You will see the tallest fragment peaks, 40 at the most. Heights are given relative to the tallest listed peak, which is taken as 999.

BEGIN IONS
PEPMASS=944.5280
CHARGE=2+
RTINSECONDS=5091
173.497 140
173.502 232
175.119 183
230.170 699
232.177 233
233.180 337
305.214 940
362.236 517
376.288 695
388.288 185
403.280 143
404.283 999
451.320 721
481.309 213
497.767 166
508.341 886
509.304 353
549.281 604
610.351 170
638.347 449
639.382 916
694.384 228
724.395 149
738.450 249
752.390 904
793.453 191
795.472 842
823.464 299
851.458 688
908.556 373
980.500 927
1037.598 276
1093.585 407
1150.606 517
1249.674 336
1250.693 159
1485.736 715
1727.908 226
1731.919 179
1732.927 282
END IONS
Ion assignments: cleaved tag 305.214, b1 362.236, y1 451.320, a2 481.309, y2 508.341, b2 509.304, a3 610.351, b3 638.347, y3 639.382, a4 724.395, y4 738.450, b4 752.390, y5 795.472, a5 823.464, b5 851.458, y6 908.556, b6 980.500, y7 1037.598, b7 1093.585, b8 1150.606, b9 1249.674
Plausible peptides:
1. (+304.21)-GFENVELGVMGK(+304.21) | high
Formula: C72[13C]14H140N16[15N]4O24S
Calculated mass: 1887.0421 Da
Error: -0.4 ppm
Explained intensity: 63%
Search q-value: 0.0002
Precursor neutral mass: 1887.041 Da

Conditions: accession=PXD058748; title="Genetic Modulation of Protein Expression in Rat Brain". Derived from Rattus norvegicus. Enzymatic digestion was performed using trypsin. How were the spectra acquired? On Orbitrap Fusion, using HCD.